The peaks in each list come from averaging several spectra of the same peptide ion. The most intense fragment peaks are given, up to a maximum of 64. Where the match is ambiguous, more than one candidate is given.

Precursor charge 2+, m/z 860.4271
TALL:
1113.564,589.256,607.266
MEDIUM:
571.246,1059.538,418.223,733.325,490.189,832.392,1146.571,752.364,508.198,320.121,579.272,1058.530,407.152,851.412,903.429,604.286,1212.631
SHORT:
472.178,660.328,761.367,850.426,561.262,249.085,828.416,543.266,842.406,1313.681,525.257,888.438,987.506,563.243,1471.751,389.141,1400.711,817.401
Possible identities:
1. TM(+15.99)ASTVPLAVEGEPSSK, probability 99%
Modified residues: oxidation on M2; Matched intensity: 75%; Protein: Sucrose synthase 2 (SUS1, P49036); Position in protein: 800-816; Species: Zea mays; Order not shown by the fragments: T1-M2, P7-L8, G12-E13, P14-K17
Annotated peaks: 1113.564 is y11, 589.256 is b6-H2O, 607.266 is b6, 418.223 is y4, 733.325 is y7, 490.189 is b5-H2O, 832.392 is y8, 508.198 is b5, 320.121 is b3, 579.272 is a6, 407.152 is b4, 851.412 is precursor-H2O++, 903.429 is y9, 604.286 is y6, 1212.631 is y12, 249.085 is b2, 828.416 is precursor-CH4SO++, 543.266 is b6-CH4SO, 1313.681 is y13, 888.438 is b9, 987.506 is b10, 1471.751 is y15, 389.141 is b4-H2O, 1400.711 is y14, 817.401 is b8

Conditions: organism=Zea mays. Fragmentation was carried out by CID.